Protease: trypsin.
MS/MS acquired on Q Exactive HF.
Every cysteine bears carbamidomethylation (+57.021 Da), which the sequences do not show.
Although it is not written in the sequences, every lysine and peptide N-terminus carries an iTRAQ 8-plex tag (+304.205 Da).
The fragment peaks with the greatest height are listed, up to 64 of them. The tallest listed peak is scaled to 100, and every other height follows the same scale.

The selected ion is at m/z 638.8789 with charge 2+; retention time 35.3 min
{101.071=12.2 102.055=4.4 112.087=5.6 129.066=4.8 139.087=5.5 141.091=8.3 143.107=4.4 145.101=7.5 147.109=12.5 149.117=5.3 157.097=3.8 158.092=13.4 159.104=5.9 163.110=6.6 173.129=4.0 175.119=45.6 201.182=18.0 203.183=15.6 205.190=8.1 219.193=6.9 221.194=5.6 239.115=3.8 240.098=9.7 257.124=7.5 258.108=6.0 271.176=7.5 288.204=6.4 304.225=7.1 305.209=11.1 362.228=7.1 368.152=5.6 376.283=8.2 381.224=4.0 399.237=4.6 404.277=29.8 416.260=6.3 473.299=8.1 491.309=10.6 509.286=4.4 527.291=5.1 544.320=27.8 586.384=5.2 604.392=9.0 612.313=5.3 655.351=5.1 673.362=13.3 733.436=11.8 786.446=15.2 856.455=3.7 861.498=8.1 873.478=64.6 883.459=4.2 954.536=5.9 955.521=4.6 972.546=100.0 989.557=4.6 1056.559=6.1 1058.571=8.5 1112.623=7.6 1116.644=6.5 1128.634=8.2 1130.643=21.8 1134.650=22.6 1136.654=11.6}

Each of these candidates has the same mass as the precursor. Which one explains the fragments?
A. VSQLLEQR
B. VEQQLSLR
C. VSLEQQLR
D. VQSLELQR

C, peptide VSLEQQLR.

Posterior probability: 99%
Fragment ions: y1 at 175.119; y2 at 288.204; y3 at 416.260; y4 at 544.320; y5 at 673.362; y6 at 786.446; y7 at 873.478; b1 at 404.277; b2 at 491.309; b3 at 604.392; b4 at 733.436; b5 at 861.498; b6 at 989.557; y1-NH3 at 158.092; y2-NH3 at 271.176; y3-NH3 at 399.237; y4-NH3 at 527.291; y5-H2O at 655.351; y7-NH3 at 856.455; b2-H2O at 473.299; b3-H2O at 586.384; a1 at 376.283; internal-EQ-H2O at 240.098; internal-QQ at 257.124; internal-EQ at 258.108; Q immonium at 101.071; E immonium at 102.055; R-NH3 immonium at 112.087